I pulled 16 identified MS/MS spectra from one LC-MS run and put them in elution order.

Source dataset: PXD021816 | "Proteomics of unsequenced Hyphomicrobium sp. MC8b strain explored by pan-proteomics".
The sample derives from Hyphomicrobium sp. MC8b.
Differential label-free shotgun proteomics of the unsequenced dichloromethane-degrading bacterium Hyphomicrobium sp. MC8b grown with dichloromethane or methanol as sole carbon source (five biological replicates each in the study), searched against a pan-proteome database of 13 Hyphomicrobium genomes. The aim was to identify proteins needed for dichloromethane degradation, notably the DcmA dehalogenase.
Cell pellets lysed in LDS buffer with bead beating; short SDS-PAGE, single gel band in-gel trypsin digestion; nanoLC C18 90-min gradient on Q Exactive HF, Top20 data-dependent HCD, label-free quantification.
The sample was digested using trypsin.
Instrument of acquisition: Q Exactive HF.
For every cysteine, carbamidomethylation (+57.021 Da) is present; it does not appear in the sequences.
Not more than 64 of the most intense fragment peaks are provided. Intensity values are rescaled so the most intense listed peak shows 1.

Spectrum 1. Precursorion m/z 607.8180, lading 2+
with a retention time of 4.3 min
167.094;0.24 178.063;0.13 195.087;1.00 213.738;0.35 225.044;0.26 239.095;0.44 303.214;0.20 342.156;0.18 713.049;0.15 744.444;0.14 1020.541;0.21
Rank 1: GHFEKPSEKR (prob. 90%)
Precursor error: +0.9 ppm; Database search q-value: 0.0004; Neutral mass: 1213.621 Da
Peak labels: 303.21 (y2), 744.44 (y6), 1020.54 (y8), 195.09 (b2), 342.16 (b3), 167.09 (a2)

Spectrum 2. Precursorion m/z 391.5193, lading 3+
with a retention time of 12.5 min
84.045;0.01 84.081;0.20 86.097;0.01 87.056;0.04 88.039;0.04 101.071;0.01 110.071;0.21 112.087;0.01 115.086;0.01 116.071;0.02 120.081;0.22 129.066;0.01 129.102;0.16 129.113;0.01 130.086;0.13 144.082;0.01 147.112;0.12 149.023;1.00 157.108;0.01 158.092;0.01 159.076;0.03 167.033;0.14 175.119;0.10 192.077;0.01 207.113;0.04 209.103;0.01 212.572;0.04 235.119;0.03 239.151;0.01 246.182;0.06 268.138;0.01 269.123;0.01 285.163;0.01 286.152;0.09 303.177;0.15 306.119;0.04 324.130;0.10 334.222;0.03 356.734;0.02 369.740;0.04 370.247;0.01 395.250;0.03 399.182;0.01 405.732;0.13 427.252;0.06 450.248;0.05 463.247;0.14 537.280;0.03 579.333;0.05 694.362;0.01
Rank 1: DAHPTNSFQR (prob. 99%)
Precursor error: -0.8 ppm; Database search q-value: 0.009; Neutral mass: 1171.536 Da
Peak labels: 175.12 (y1), 303.18 (y2), 450.25 (y3), 537.28 (y4), 324.13 (b3), 157.11 (y1-H2O), 158.09 (y1-NH3), 286.15 (y2-NH3), 306.12 (b3-H2O), 88.04 (a1), 159.08 (a2), 84.05 (imm(Q-NH3)), 87.06 (imm(N)), 101.07 (imm(Q)), 110.07 (imm(H)), 112.09 (imm(R-NH3)), 120.08 (imm(F)), 129.11 (imm(R))

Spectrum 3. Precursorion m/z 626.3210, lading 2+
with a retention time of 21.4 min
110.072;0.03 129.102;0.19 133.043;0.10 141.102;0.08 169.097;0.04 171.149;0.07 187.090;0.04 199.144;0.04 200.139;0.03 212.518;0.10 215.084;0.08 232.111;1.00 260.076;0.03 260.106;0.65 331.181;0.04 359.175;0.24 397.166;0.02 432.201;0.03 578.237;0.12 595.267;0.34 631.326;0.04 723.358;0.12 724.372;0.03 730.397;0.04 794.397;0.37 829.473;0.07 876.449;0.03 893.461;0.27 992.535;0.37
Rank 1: CVVVAKPCRY (prob. 99%)
Precursor error: +0.8 ppm; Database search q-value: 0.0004; Protein match: Uncharacterized protein (SAMN04488557_2678, A0A1I7NPS6); Residues: 96-105; Neutral mass: 1250.627 Da
Peak labels: 595.27 (y4), 723.36 (y5), 794.40 (y6), 893.46 (y7), 992.54 (y8), 260.11 (b2), 359.18 (b3), 578.24 (y4-NH3), 133.04 (a1), 232.11 (a2), 331.18 (a3), 171.15 (VV-CO internal), 199.14 (VV internal), 200.14 (AK internal)

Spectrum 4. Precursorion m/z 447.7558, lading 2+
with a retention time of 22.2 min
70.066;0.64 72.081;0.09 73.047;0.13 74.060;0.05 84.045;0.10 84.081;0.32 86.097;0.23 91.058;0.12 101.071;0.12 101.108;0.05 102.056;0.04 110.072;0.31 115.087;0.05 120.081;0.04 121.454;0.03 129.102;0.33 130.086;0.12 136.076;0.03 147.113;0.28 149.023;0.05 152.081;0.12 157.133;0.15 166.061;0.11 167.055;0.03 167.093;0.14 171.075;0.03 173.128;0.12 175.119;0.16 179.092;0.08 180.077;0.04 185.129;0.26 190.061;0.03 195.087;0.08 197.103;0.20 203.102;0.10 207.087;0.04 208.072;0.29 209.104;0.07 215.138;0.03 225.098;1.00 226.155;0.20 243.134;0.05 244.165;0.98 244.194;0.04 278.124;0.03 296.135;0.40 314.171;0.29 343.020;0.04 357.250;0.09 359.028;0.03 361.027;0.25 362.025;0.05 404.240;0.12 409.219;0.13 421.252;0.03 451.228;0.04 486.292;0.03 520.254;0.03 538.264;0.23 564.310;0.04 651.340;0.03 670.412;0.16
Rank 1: SHAIELPK (prob. 99%)
Precursor error: -0.0 ppm; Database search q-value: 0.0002; Protein match: Large ribosomal subunit protein uL4 (rplD, N0B5B6); Residues: 95-102; Neutral mass: 893.497 Da
Peak labels: 147.11 (y1), 244.17 (y2), 357.25 (y3), 486.29 (y4), 670.41 (y6), 404.24 (y7++), 225.10 (b2), 296.14 (b3), 409.22 (b4), 538.26 (b5), 651.34 (b6), 129.10 (y1-H2O), 130.09 (y1-NH3), 226.16 (y2-H2O), 207.09 (b2-H2O), 278.12 (b3-H2O), 520.25 (b5-H2O), 197.10 (a2), 157.13 (AI-CO internal), 185.13 (AI internal), 209.10 (HA internal), 215.14 (IE-CO internal), 243.13 (IE internal), 314.17 (AIE internal), 451.23 (HAIE internal), 70.07 (imm(P)), 84.05 (imm(E-H2O)), 84.08 (imm(K-NH3)), 86.10 (imm(L/I)), 101.11 (imm(K)), 102.06 (imm(E)), 110.07 (imm(H))

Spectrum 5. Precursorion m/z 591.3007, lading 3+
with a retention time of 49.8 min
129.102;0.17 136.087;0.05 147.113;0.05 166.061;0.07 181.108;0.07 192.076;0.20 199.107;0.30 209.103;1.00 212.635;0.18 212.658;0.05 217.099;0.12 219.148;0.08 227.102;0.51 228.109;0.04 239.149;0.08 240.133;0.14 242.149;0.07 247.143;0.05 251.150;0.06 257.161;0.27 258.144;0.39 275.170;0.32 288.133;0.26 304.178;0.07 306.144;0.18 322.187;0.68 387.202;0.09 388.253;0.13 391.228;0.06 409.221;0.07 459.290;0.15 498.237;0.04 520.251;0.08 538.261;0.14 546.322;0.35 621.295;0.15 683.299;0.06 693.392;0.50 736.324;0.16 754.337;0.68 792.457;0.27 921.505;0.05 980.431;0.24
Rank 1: AHVSETDPEIFSAIQK (prob. 90%)
Precursor error: +0.8 ppm; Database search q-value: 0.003; Protein match: Serine hydroxymethyltransferase (glyA, N0BCL8); Residues: 18-33; Neutral mass: 1770.880 Da
Peak labels: 147.11 (y1), 275.17 (y2), 388.25 (y3), 459.29 (y4), 546.32 (y5), 693.39 (y6), 209.10 (b2), 129.10 (y1-H2O), 257.16 (y2-H2O), 258.14 (y2-NH3), 181.11 (a2), 288.13 (FSA-H2O internal), 306.14 (FSA internal)

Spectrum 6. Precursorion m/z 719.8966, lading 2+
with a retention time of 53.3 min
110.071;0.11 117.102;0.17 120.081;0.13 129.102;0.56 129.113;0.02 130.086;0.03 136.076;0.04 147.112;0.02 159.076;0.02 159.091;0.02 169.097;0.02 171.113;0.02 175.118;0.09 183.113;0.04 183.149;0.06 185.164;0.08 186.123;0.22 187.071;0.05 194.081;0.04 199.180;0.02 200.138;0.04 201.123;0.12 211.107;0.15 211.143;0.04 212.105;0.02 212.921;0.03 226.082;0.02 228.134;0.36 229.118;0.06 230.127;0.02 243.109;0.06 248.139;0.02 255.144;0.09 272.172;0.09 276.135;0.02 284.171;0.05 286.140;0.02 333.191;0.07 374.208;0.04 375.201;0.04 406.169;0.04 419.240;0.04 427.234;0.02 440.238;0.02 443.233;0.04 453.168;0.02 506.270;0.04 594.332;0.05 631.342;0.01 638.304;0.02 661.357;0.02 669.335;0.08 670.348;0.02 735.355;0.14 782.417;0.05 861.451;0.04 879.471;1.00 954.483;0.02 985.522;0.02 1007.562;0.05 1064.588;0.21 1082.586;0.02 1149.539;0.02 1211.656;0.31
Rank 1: VQFGKPIYSFPR (prob. 99%)
Precursor error: +1.2 ppm; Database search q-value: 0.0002; Neutral mass: 1437.779 Da
Peak labels: 175.12 (y1), 272.17 (y2), 419.24 (y3), 506.27 (y4), 669.34 (y5), 782.42 (y6), 879.47 (y7), 440.24 (y7++), 1007.56 (y8), 1064.59 (y9), 1211.66 (y10), 228.13 (b2), 375.20 (b3), 255.14 (y2-NH3), 861.45 (y7-H2O), 661.36 (y11-H2O++), 211.11 (b2-NH3), 200.14 (a2), 183.15 (PI-CO internal), 186.12 (GK internal), 211.14 (PI internal), 248.14 (QF-CO internal), 276.14 (QF internal), 333.19 (FGK internal), 374.21 (PIY internal), 120.08 (imm(F)), 129.11 (imm(R)), 136.08 (imm(Y))

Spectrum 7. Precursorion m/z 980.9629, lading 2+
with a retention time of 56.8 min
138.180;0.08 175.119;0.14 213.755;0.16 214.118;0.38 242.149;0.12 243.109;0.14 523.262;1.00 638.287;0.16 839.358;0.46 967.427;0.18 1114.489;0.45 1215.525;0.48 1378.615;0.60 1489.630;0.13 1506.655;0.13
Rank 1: VNAGLQYTFQSNDGGYAR (prob. 99%)
Precursor error: +1.9 ppm; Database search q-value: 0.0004; Protein match: LPS-assembly protein LptD (lptD, A0A1I7NWD7); Residues: 621-638; Neutral mass: 1959.911 Da
Peak labels: 175.12 (y1), 523.26 (y5), 638.29 (y6), 839.36 (y8), 967.43 (y9), 1114.49 (y10), 1215.53 (y11), 1506.66 (y13), 214.12 (b2), 1489.63 (y13-NH3), 242.15 (LQ internal), 243.11 (NAG internal)

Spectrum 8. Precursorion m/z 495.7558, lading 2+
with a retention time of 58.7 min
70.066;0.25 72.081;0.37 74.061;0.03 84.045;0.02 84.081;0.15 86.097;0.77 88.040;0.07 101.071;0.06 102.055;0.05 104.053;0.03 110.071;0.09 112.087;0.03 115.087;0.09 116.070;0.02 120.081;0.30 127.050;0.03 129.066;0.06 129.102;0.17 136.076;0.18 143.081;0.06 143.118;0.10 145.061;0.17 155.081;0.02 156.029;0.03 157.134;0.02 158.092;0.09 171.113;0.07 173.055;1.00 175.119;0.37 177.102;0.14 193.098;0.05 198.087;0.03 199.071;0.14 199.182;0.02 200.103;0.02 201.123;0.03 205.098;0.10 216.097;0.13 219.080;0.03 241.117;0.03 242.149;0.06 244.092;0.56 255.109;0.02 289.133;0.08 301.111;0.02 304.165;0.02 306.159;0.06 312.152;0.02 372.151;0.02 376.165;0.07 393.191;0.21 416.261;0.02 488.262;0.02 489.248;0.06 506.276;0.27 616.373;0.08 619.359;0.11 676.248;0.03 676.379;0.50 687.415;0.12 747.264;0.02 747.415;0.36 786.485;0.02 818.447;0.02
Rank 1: DGAAGLLAM(ox)R (prob. 99%)
Precursor error: +0.6 ppm; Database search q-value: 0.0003; Protein match: Protein-glutamate methylesterase/protein-glutamine glutaminase (cheB, A0A1I7NR80); Residues: 286-295; Neutral mass: 989.497 Da
Peak labels: 175.12 (y1), 393.19 (y3), 506.28 (y4), 619.36 (y5), 676.38 (y6), 747.42 (y7), 818.45 (y8), 173.06 (b2), 244.09 (b3), 372.15 (b5), 158.09 (y1-NH3), 376.17 (y3-NH3), 488.26 (y4-H2O), 489.25 (y4-NH3), 88.04 (a1), 145.06 (a2), 216.10 (a3), 101.07 (GA-CO internal), 115.09 (AA-CO internal), 129.07 (GA internal), 143.08 (AA internal), 143.12 (GL-CO internal), 171.11 (GL internal), 200.10 (GAA internal), 219.08 (AM(ox) internal), 242.15 (AGL internal), 86.10 (imm(L/I)), 104.05 (imm(M)), 112.09 (imm(R-NH3))

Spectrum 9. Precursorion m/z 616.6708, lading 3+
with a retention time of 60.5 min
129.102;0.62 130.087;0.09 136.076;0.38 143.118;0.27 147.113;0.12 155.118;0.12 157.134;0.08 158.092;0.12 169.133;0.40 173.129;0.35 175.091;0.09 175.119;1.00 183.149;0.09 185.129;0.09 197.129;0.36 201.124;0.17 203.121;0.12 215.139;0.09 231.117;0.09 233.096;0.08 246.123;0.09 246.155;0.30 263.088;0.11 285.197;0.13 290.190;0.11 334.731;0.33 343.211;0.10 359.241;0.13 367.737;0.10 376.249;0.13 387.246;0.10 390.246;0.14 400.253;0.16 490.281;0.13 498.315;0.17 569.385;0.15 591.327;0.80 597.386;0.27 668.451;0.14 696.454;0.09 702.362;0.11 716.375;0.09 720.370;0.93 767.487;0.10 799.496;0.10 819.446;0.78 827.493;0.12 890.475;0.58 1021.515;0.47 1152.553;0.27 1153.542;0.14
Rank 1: VRNKVVMMAVETMIAR (prob. 99%)
Precursor error: -2.0 ppm; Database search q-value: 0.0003; Protein match: Acyl-CoA dehydrogenase domain-containing protein (HYPDE_23628, N0B796); Residues: 458-473; Neutral mass: 1846.991 Da
Peak labels: 175.12 (y1), 246.16 (y2), 359.24 (y3), 490.28 (y4), 591.33 (y5), 720.37 (y6), 819.45 (y7), 890.48 (y8), 1021.52 (y9), 1152.55 (y10), 498.32 (b4), 597.39 (b5), 696.45 (b6), 827.49 (b7), 158.09 (y1-NH3), 702.36 (y6-H2O), 290.19 (b5-H2O++), 569.39 (a5), 799.50 (a7), 157.13 (IA-CO internal), 185.13 (IA internal), 203.12 (VM-CO internal), 231.12 (VM internal), 233.10 (TM internal), 263.09 (MM internal)

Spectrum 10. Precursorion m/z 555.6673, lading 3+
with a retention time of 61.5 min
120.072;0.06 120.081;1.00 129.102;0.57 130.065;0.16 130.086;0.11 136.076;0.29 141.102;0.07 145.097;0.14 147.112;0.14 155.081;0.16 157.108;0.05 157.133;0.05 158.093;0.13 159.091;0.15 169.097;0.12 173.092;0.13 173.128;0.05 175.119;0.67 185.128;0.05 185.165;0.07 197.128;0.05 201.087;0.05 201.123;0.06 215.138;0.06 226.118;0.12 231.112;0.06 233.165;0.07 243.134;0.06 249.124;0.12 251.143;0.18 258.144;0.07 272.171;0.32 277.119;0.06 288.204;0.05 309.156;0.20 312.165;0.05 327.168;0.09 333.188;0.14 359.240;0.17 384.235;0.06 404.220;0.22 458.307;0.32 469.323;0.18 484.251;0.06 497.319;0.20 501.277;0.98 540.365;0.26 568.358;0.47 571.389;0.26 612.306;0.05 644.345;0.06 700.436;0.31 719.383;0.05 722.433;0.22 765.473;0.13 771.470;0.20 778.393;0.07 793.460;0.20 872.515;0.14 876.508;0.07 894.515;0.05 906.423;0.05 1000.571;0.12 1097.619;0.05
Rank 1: RLNLAPGATAEIVALR (prob. 99%)
Precursor error: +4.0 ppm; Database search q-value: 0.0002; Neutral mass: 1663.980 Da
Peak labels: 175.12 (y1), 288.20 (y2), 359.24 (y3), 458.31 (y4), 571.39 (y5), 700.44 (y6), 771.47 (y7), 872.52 (y8), 1000.57 (y10), 1097.62 (y11), 384.24 (b3), 497.32 (b4), 568.36 (b5), 722.43 (b7), 793.46 (b8), 894.52 (b9), 157.11 (y1-H2O), 158.09 (y1-NH3), 876.51 (b9-H2O), 469.32 (a4), 765.47 (a8), 226.12 (APG internal), 327.17 (PGAT internal)

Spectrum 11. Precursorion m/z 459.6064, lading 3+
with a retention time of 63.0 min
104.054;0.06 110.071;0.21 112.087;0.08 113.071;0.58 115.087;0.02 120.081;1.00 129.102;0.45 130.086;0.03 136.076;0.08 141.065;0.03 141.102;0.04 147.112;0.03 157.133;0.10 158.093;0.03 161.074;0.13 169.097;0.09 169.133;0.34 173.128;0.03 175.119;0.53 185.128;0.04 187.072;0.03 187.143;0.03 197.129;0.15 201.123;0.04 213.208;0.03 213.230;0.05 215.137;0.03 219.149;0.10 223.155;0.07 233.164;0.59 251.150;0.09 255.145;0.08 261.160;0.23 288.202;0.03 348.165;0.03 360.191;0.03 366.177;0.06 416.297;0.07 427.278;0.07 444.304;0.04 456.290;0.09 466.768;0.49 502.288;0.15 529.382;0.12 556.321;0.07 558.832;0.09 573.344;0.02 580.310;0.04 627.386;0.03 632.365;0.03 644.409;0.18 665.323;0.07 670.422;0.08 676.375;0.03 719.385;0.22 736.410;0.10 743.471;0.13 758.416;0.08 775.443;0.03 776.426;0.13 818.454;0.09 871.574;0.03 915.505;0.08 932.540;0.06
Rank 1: IFLAPVYELRR (prob. 99%)
Precursor error: -0.2 ppm; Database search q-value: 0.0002; Neutral mass: 1375.797 Da
Peak labels: 175.12 (y1), 444.30 (y3), 573.34 (y4), 736.41 (y5), 932.54 (y7), 466.77 (y7++), 502.29 (y8++), 558.83 (y9++), 632.37 (y10++), 261.16 (b2), 158.09 (y1-NH3), 556.32 (y4-NH3), 719.39 (y5-NH3), 360.19 (y5-NH3++), 818.45 (y6-NH3), 915.51 (b8-H2O), 233.16 (a2), 141.10 (AP-CO internal), 157.13 (LA-CO internal), 169.10 (AP internal), 169.13 (PV-CO internal), 185.13 (LA internal), 197.13 (PV internal), 758.42 (PVYELR internal), 112.09 (imm(R-NH3)), 120.08 (imm(F)), 136.08 (imm(Y))

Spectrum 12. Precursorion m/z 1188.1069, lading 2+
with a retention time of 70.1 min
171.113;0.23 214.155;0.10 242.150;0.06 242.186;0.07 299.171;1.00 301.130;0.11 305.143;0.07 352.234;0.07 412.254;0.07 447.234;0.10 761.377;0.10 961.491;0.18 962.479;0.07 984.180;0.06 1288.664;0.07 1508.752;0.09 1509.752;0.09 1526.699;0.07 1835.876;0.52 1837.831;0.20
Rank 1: AVQLKPDDGYIVDSLGWAHYK (prob. 90%)
Precursor error: +1.5 ppm; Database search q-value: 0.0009; Neutral mass: 2374.199 Da
Peak labels: 447.23 (y3), 761.38 (y6), 961.49 (y8), 1288.66 (y11), 1508.75 (y13), 171.11 (b2), 299.17 (b3), 412.25 (b4), 214.16 (QL-CO internal), 242.15 (QL internal), 242.19 (LK internal), 301.13 (HY internal), 1509.75 (y13 isotope)

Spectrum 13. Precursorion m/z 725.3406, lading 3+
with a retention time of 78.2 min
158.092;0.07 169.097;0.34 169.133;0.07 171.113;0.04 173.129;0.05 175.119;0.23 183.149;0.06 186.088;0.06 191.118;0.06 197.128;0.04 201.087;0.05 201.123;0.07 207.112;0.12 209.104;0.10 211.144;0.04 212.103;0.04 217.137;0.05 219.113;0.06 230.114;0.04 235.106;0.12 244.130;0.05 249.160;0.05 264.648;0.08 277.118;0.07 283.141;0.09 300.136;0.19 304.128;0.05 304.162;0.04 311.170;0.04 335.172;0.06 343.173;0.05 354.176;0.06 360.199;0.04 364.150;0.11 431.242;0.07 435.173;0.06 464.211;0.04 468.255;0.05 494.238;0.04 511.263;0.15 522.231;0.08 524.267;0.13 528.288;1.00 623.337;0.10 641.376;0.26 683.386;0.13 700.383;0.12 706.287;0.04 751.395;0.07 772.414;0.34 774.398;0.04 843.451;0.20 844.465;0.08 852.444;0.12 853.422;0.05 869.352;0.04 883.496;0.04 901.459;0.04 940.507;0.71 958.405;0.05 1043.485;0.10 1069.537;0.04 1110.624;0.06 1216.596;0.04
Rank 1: YAEMGYTAAFEPAMLPANAR (prob. 99%)
Precursor error: +1.3 ppm; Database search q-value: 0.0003; Protein match: Formylmethanofuran dehydrogenase, subunit A (SAMN04488557_3754, A0A1I7NVB7); Residues: 107-126; Neutral mass: 2173.000 Da
Peak labels: 175.12 (y1), 360.20 (y3), 431.24 (y4), 528.29 (y5), 264.65 (y5++), 641.38 (y6), 772.41 (y7), 843.45 (y8), 940.51 (y9), 1069.54 (y10), 1216.60 (y11), 235.11 (b2), 364.15 (b3), 958.41 (b9), 158.09 (y1-NH3), 343.17 (y3-NH3), 511.26 (y5-NH3), 869.35 (b8-H2O), 207.11 (a2), 169.10 (PA internal), 183.15 (LP-CO internal), 186.09 (AN internal), 191.12 (AF-CO internal), 201.09 (AE internal), 211.14 (LP internal), 219.11 (AF internal), 244.13 (TAA internal), 277.12 (FE internal), 283.14 (PAN internal), 300.14 (PAM internal), 354.18 (PANA internal)

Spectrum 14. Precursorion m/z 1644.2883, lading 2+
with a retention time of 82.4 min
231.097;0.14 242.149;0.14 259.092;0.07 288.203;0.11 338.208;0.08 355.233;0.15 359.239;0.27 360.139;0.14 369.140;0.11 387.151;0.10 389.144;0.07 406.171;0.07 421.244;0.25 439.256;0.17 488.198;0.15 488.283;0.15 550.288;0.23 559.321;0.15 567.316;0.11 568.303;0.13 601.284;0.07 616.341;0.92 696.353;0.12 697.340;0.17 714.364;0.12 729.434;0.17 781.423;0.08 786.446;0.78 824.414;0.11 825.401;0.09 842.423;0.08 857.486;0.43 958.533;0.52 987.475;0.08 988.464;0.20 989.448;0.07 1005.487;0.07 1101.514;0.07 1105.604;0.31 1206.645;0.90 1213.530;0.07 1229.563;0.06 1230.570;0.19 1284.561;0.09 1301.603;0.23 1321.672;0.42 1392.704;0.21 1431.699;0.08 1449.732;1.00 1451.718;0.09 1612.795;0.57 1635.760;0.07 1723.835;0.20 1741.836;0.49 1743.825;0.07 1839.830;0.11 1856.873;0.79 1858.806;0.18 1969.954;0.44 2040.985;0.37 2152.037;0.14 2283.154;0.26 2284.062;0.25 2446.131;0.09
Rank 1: QLLTEEQYNQAIDEYGADTFTAGIGAEAIR (prob. 99%)
Precursor error: -0.3 ppm; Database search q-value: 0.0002; Neutral mass: 3286.562 Da
Peak labels: 288.20 (y2), 359.24 (y3), 488.28 (y4), 559.32 (y5), 616.34 (y6), 786.45 (y8), 857.49 (y9), 958.53 (y10), 1105.60 (y11), 1206.65 (y12), 1321.67 (y13), 1392.70 (y14), 1449.73 (y15), 1612.80 (y16), 1741.84 (y17), 1856.87 (y18), 1969.95 (y19), 2040.99 (y20), 2446.13 (y23), 242.15 (b2), 355.23 (b3), 714.36 (b6), 842.42 (b7), 1005.49 (b8), 1431.70 (b12), 1723.84 (y17-H2O), 1839.83 (y18-NH3), 2152.04 (y21-NH3), 338.21 (b3-NH3), 439.26 (b4-NH3), 567.32 (b5-H2O), 568.30 (b5-NH3), 696.35 (b6-H2O), 697.34 (b6-NH3), 824.41 (b7-H2O), 825.40 (b7-NH3), 987.48 (b8-H2O), 988.46 (b8-NH3), 1101.51 (b9-H2O), 1230.57 (b10-NH3), 1301.60 (b11-NH3), 1635.76 (precursor-NH3++), 231.10 (TE internal), 259.09 (EE internal), 360.14 (TEE internal), 369.14 (EEQ-H2O internal), 387.15 (EEQ internal), 406.17 (QYN internal), 488.20 (TEEQ internal)

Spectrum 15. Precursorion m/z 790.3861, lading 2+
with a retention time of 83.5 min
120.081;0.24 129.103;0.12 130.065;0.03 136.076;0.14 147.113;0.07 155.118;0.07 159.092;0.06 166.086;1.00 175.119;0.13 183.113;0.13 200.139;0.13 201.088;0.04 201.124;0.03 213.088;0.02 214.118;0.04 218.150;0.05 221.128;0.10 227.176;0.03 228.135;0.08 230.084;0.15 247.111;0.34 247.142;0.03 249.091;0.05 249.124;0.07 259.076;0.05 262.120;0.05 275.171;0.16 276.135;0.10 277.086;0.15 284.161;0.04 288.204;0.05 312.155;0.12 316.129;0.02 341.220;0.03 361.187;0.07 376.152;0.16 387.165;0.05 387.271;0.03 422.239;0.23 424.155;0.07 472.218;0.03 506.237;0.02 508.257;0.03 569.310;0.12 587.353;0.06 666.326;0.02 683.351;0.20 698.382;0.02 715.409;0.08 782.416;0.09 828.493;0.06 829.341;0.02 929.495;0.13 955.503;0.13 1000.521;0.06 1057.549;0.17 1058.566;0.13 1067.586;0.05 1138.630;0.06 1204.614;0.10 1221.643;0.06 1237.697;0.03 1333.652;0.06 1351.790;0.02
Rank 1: VM(ox)EFGAFVNFFGAK (prob. 99%)
Precursor error: +2.3 ppm; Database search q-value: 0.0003; Protein match: Polyribonucleotide nucleotidyltransferase (pnp, N0BAF9); Residues: 660-673; Neutral mass: 1578.758 Da
Peak labels: 147.11 (y1), 218.15 (y2), 275.17 (y3), 422.24 (y4), 569.31 (y5), 683.35 (y6), 782.42 (y7), 929.50 (y8), 1000.52 (y9), 1057.55 (y10), 1204.61 (y11), 1333.65 (y12), 247.11 (b2), 376.15 (b3), 129.10 (y1-H2O), 200.14 (y2-H2O), 201.12 (y2-NH3), 666.33 (y6-NH3), 183.11 (b2-CH4SO), 312.16 (b3-CH4SO), 276.14 (FGA internal), 361.19 (FVN internal), 424.16 (M(ox)EF internal), 508.26 (FVNF internal), 120.08 (imm(F))

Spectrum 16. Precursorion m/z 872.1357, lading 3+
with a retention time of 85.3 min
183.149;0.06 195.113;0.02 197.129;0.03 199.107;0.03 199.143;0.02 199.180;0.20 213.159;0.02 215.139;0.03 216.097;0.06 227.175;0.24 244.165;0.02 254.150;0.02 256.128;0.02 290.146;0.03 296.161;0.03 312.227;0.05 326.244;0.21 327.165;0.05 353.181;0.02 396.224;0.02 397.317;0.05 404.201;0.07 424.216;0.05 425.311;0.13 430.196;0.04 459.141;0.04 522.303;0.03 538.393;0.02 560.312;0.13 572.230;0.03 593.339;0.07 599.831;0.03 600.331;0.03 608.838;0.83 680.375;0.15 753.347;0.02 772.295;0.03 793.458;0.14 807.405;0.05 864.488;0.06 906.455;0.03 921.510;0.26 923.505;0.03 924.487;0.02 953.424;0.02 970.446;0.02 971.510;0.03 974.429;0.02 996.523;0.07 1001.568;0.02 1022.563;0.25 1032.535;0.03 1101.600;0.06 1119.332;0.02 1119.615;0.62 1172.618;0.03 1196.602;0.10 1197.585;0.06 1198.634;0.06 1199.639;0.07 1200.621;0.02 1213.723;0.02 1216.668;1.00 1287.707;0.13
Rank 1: LIVVLNDNDMSIAPPTGALSAYLAR (prob. 99%)
Precursor error: +0.6 ppm; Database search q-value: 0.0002; Protein match: 1-deoxy-D-xylulose-5-phosphate synthase (dxs, A0A1I7NGN6); Residues: 170-194; Neutral mass: 2613.385 Da
Peak labels: 522.30 (y4), 593.34 (y5), 680.38 (y6), 793.46 (y7), 864.49 (y8), 921.51 (y9), 1022.56 (y10), 1119.62 (y11), 560.31 (y11++), 1216.67 (y12), 608.84 (y12++), 1287.71 (y13), 227.18 (b2), 326.24 (b3), 425.31 (b4), 538.39 (b5), 1101.60 (y11-H2O), 1199.64 (y12-NH3), 599.83 (y12-H2O++), 600.33 (y12-NH3++), 1196.60 (b11-H2O), 1197.59 (b11-NH3), 199.18 (a2), 397.32 (a4), 195.11 (PP internal), 199.11 (PT internal), 199.14 (VV internal), 213.16 (IV internal), 256.13 (PTG internal), 296.16 (PPT internal), 312.23 (IVV internal), 327.17 (PTGA internal), 353.18 (PPTG internal), 424.22 (PPTGA internal)